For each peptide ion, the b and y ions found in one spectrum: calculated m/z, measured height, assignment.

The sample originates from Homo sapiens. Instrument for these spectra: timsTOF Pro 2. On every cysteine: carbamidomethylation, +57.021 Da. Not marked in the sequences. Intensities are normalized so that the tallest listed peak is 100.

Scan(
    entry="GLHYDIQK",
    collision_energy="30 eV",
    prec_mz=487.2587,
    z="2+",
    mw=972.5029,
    msms=[
    (699.346, 100, "b6"),
    (666.346, 91, "y5"),
    (586.262, 91, "b5"),
    (803.405, 84, "y6"),
    (503.282, 68, "y4"),
    (308.172, 62, "b3"),
    (827.405, 48, "b7"),
    (388.255, 47, "y3")
]
)

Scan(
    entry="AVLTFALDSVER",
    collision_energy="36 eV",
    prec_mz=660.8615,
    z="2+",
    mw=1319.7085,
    msms=[
    (789.410, 100, "y7"),
    (718.373, 72, "y6"),
    (1037.526, 67, "y9"),
    (936.479, 55, "y8"),
    (603.350, 55, "b6"),
    (490.262, 53, "y4"),
    (385.245, 47, "b4"),
    (304.162, 44, "y2"),
    (403.230, 41, "y3"),
    (716.434, 37, "b7"),
    (605.289, 37, "y5"),
    (831.461, 30, "b8"),
    (1150.610, 20, "y10"),
    (532.313, 18, "b5")
]
)

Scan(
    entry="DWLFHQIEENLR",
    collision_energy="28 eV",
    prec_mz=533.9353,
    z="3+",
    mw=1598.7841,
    msms=[
    (302.114, 100, "b2"),
    (593.304, 83, "y9^2"),
    (649.846, 82, "y10^2"),
    (660.331, 80, "y5"),
    (699.325, 69, "b5"),
    (773.415, 47, "y6"),
    (940.468, 31, "b7"),
    (901.474, 25, "y7")
]
)

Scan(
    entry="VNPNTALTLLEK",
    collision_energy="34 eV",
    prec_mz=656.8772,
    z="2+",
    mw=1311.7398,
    msms=[
    (888.540, 100, "y8"),
    (1099.636, 57, "y10"),
    (1002.583, 55, "y9"),
    (603.371, 41, "y5"),
    (716.455, 26, "y6")
]
)

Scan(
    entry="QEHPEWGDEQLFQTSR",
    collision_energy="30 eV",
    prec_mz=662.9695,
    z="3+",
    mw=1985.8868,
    msms=[
    (618.749, 100, "b10^2"),
    (638.326, 76, "y5"),
    (491.257, 75, "y4"),
    (751.410, 74, "y6"),
    (554.720, 55, "b9^2"),
    (376.208, 49, "y6^2"),
    (675.292, 48, "b11^2"),
    (879.468, 47, "y7"),
    (319.666, 44, "y5^2"),
    (395.167, 39, "b3"),
    (490.199, 38, "b8^2"),
    (1236.492, 37, "b10"),
    (621.263, 31, "b5"),
    (796.871, 31, "y13^2"),
    (864.363, 30, "b7"),
    (363.199, 26, "y3"),
    (1108.433, 26, "b9"),
    (807.342, 24, "b6"),
    (979.390, 20, "b8"),
    (1349.576, 12, "b11"),
    (262.151, 9, "y2"),
    (865.400, 9, "y14^2"),
    (683.823, 8, "y11^2")
]
)

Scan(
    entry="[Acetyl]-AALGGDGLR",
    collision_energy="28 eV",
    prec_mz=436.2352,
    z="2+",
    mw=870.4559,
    msms=[
    (574.294, 100, "y6"),
    (298.176, 72, "b3"),
    (687.378, 55, "y7"),
    (517.273, 45, "y5"),
    (758.416, 45, "y8"),
    (345.224, 43, "y3")
]
)

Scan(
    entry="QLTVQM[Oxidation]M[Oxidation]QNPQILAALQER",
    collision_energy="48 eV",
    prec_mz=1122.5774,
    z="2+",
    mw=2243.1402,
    msms=[
    (717.360, 100, "b6"),
    (687.378, 90, "y6"),
    (343.198, 83, "b3"),
    (432.220, 78, "y3"),
    (304.162, 74, "y2"),
    (545.304, 69, "y4"),
    (1557.776, 66, "b13"),
    (1106.497, 57, "b9"),
    (913.547, 53, "y8"),
    (616.341, 50, "y5"),
    (1138.658, 49, "y10"),
    (800.462, 47, "y7"),
    (442.266, 47, "b4"),
    (1674.830, 42, "y14"),
    (1527.795, 35, "y13"),
    (1444.692, 28, "b12")
]
)

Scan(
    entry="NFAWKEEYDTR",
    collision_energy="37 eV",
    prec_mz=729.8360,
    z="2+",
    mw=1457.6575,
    msms=[
    (391.194, 100, "y3"),
    (1068.479, 93, "b8"),
    (333.156, 90, "b3"),
    (812.342, 89, "y6"),
    (554.257, 82, "y4"),
    (1126.516, 82, "y8"),
    (262.119, 78, "b2"),
    (940.437, 68, "y7"),
    (276.167, 64, "y2"),
    (776.373, 42, "b6"),
    (683.299, 40, "y5"),
    (905.415, 32, "b7"),
    (1197.553, 13, "y9")
]
)

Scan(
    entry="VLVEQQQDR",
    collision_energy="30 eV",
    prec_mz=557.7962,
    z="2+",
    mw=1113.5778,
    msms=[
    (418.204, 100, "y3"),
    (803.364, 94, "y6"),
    (569.329, 83, "b5"),
    (213.160, 82, "b2"),
    (674.322, 82, "y5"),
    (546.263, 78, "y4"),
    (1015.517, 67, "y8"),
    (902.433, 48, "y7")
]
)